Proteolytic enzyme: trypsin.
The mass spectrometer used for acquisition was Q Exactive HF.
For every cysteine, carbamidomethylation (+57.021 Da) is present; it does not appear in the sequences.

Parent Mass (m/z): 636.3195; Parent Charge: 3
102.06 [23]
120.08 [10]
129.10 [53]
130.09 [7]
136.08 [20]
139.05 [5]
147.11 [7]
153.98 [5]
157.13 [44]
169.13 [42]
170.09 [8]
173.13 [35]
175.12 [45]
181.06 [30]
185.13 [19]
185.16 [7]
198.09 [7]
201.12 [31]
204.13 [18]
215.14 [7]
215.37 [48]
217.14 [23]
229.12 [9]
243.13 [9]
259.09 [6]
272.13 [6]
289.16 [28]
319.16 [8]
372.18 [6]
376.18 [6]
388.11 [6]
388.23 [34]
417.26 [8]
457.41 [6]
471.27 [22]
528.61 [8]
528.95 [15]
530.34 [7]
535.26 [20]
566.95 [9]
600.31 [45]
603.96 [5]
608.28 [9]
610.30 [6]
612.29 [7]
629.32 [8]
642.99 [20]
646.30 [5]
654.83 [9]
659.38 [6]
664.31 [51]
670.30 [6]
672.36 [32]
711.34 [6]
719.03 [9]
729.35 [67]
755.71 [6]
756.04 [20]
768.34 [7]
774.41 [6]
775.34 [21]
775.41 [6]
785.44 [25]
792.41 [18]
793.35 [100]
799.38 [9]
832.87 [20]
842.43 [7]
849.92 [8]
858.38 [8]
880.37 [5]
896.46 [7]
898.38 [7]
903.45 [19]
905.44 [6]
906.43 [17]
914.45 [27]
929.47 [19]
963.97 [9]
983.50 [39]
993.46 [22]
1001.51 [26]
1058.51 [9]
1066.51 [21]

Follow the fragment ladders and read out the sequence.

The precursor's neutral mass is 1905.937 Da, given m/z 636.3195 and charge 3+.

With water plus a proton (19.018) as the starting point, the y ladder from the C-terminus reads:
y1 175.12: +156.10 = R
y2 289.16: +114.04 = N
y3 388.23: +99.07 = V
y4 535.26: +147.03 = M(+15.99)
y5 664.31: +129.05 = E
y6 793.35: +129.04 = E
y7 906.43: +113.08 = L/I
y8 993.46: +87.03 = S
Last y -> MH+ (whole peptide): 913.48 = residues left unassigned

b-ion ladder, read starting at the N-terminus, from a single proton (1.007):
b2 185.13: +184.12 = possibly A + L/I
b 672.36: +487.23 = residues left unassigned
b 785.44: +113.08 = L/I
b 1001.51: +216.07 = possibly D + T, or E + S

From b 785.44, y 993.46 and the neutral mass: 129.05 = E

That gives <184.12><487.23>LESLEEM[Oxidation]VNR; these steps do not settle the rest. L is written for L/I.

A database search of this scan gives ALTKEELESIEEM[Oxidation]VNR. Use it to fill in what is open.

The gap of 184.12 is AL, calculated 184.121.
The gap of 487.23 is TKEE, calculated 487.228.
Whole peptide: calculated 1905.935 Da, measured 1905.937.

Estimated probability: 99%
Labelled peaks: 175.12 y1; 289.16 y2; 388.23 y3; 535.26 y4; 664.31 y5; 793.35 y6; 906.43 y7; 993.46 y8; 185.13 b2; 672.36 b6; 785.44 b7; 1001.51 b9; 272.13 y2-NH3; 471.27 y4-CH4SO; 600.31 y5-CH4SO; 646.30 y5-H2O; 729.35 y6-CH4SO; 775.34 y6-H2O; 842.43 y7-CH4SO; 929.47 y8-CH4SO; 1058.51 y9-CH4SO; 896.46 b8-H2O; 983.50 b9-H2O; 157.13 a2; 372.18 internal EEL; 102.06 imm(E)